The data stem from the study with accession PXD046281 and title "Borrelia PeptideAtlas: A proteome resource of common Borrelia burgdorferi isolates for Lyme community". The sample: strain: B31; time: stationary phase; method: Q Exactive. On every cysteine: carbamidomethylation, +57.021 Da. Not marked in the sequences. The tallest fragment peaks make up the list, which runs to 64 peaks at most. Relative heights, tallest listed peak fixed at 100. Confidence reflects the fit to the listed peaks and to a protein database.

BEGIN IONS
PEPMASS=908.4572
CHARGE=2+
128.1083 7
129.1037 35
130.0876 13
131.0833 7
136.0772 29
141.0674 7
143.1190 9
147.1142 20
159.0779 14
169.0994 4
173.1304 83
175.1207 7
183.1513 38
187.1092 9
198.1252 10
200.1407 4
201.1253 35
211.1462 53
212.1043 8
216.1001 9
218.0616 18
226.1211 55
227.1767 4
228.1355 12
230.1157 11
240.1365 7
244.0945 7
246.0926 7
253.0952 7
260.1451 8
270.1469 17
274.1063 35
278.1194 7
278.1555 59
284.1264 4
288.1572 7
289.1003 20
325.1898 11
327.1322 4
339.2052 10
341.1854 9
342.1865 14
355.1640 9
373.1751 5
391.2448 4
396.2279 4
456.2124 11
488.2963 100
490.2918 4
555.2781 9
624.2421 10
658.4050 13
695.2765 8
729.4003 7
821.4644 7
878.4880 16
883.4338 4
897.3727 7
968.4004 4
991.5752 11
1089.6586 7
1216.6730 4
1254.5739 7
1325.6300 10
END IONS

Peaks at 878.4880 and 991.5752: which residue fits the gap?
Spacing 113.0872 -> leucine or isoleucine (L/I), residue mass 113.0841.

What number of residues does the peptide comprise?
16 amino acid residues.

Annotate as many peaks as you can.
[(129.1037, "y1-H2O"), (130.0876, "y1-NH3"), (136.0772, "imm(Y)"), (147.1142, "y1"), (260.1451, "y2-H2O"), (278.1194, "int. GYG"), (278.1555, "y2"), (339.2052, "int. PQL"), (342.1865, "int. PIM"), (391.2448, "y3"), (396.2279, "int. PQLG"), (488.2963, "y4"), (658.4050, "y6"), (821.4644, "y7"), (878.4880, "y8"), (991.5752, "y9"), (1216.6730, "y11")]

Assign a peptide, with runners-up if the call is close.
* [+42.0106]-DEQNAPQLGYGIPIMK (confidence 99%)

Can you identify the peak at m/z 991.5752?
The ion y9 accounts for m/z 991.5752: the last 9 residues (LGYGIPIMK), charge 1+.